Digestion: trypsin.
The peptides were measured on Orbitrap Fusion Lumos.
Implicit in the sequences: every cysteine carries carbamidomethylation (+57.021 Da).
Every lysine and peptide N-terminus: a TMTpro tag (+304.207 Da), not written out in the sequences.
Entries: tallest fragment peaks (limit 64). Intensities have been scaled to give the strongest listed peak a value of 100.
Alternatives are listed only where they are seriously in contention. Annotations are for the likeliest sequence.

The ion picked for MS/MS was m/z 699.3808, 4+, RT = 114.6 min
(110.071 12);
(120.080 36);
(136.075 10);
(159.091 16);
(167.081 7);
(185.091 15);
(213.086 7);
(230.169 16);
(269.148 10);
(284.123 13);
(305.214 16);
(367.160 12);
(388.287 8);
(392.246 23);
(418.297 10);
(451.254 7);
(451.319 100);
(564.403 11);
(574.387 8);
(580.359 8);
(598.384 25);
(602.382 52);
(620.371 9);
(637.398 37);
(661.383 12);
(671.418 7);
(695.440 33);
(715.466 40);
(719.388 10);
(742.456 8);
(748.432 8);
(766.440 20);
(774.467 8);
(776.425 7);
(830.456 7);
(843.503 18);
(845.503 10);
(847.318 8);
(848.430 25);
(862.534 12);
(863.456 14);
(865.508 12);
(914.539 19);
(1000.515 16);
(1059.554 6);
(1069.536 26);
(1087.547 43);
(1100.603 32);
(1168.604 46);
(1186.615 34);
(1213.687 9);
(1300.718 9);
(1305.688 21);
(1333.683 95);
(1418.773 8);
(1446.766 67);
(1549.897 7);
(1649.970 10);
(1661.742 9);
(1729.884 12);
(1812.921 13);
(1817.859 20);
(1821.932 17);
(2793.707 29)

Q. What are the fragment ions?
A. [(451.32, "y1 +K"), (637.40, "y2 +W"), (766.44, "y3 +E"), (865.51, "y4 +V"), (776.43, "b4"), (863.46, "b5 +S"), (1000.52, "b6 +H"), (1087.55, "b7 +S"), (1186.62, "b8 +V"), (1333.68, "b9 +F"), (1446.77, "b10 +L"), (1729.88, "b13 +PAD"), (620.37, "y2-NH3"), (748.43, "y3-H2O"), (1069.54, "b7-H2O"), (1168.60, "b8-H2O"), (1812.92, "b14-H2O"), (392.25, "a1"), (1059.55, "a7"), (1305.69, "a9"), (1418.77, "a10"), (284.12, "int PAD"), (110.07, "immonium H"), (120.08, "immonium F"), (159.09, "immonium W"), (305.21, "cleaved tag")]

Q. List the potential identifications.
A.
1. DGLWSHSVFLPADTVVEWK (confidence 99%)

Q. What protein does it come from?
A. Starch-binding domain-containing protein 1 (Stbd1, Q8C7E7), residues 284 to 302.

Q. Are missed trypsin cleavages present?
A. Count: 0.